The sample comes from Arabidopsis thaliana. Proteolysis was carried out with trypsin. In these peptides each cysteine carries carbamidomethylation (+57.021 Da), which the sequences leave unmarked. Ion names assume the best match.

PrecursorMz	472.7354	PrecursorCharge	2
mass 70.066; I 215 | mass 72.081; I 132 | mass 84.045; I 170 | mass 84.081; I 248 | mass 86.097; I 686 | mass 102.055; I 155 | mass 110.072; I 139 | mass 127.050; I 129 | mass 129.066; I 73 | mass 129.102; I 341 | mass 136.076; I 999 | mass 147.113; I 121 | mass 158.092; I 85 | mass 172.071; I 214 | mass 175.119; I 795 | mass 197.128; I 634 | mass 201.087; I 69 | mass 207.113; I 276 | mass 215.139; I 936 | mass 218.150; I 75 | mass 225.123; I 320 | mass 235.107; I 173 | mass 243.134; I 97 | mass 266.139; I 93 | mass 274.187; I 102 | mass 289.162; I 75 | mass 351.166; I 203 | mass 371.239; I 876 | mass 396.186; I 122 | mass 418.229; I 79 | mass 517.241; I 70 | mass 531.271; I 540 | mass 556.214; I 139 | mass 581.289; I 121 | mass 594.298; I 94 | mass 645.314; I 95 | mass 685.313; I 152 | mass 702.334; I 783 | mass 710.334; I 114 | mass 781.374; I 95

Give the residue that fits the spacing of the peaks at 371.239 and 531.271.
It works out to 160.032, which fits cysteine (C) with carbamidomethylation (residue mass 160.031).

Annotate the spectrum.
175.119  y1 +R
274.187  y2 +V
371.239  y3 +P
531.271  y4 +C
266.139  y4^2
645.314  y5 +N
702.334  y6 +G
243.134  b2 +EL
158.092  y1-NH3
685.313  y6-NH3
225.123  b2-H2O
396.186  b4-H2O
556.214  b5-H2O
102.055  a1
215.139  a2
172.071  int(GN)
197.128  int(PV)
70.066  imm(P)
72.081  imm(V)
84.045  imm(E-H2O)
86.097  imm(L/I)

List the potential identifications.
1. ELGNCPVR (0.99)